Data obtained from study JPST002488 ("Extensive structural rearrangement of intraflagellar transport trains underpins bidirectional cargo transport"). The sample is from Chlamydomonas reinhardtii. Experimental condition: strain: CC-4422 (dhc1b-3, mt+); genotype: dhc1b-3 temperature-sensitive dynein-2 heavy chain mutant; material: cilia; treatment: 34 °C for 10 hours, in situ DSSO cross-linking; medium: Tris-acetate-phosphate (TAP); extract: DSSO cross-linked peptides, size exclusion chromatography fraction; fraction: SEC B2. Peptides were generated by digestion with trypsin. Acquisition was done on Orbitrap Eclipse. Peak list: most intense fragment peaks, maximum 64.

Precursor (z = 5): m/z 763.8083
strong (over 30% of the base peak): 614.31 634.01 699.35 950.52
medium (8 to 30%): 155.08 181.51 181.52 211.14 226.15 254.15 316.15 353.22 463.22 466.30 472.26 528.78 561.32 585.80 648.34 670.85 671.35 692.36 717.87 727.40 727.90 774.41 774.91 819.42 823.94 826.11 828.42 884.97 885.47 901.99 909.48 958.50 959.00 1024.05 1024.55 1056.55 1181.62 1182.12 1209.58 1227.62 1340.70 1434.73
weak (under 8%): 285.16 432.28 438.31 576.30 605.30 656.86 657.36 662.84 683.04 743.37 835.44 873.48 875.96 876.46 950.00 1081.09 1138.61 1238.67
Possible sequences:
- FLSHDVPLFNGIISDLFPGVVLPKPDYAAMETALK (confidence 99%)
Mods: none | Precursor mass error: -0.1 ppm | Explained intensity: 90% | Bond coverage: 19 of 34 | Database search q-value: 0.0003 | Protein: AAA+ ATPase domain-containing protein (CHLRE_02g107050v5, A0A2K3E2P7) | Species: Chlamydomonas reinhardtii | Observed mass: 3814.005 Da | Stretches of unproven order: F1-V6, P7-L8, S14-D15, P23-K24, P25-A29, T32-K35
Labelled peaks:
y18++ 950.52
y18+++ 634.01
b6+ 699.35
b11++ 614.31
y17++ 901.99
y15++ 823.94
y13++ 717.87
b8+ 909.48
y11+ 1209.58
int. ISD 316.15
b11+ 1227.62
int. PK 226.15
y13+ 1434.73
y19++ iso1 1024.55
int. PGV 254.15
int. PGVV 353.22
y14++ iso1 774.91
a6+ 671.35
y22++ iso1 1182.12
b17++ iso1 959.00
int. PGVVL 466.30
b16++ iso1 885.47
b9+ 1056.55
y6+ 692.36
b12++ 670.85
b15++ 828.42
b17++ 958.50
y14++ 774.41
b12+ 1340.70
b10++ 585.80
b16++ 884.97
y19++ 1024.05
int. SDLF 463.22
b13++ iso1 727.90
b13++ 727.40
b15-H2O++ 819.42
int. PG 155.08
y5+ 561.32
b9++ 528.78
y22++ 1181.62
int. PLFN 472.26
int. PL 211.14
b16-NH3++ 876.46
y19+++ 683.04
b17-NH3++ 950.00
y4+ 432.28
int. NGI 285.16
y16++ 873.48
b16-H2O++ 875.96
int. VLPK 438.31
y11++ 605.30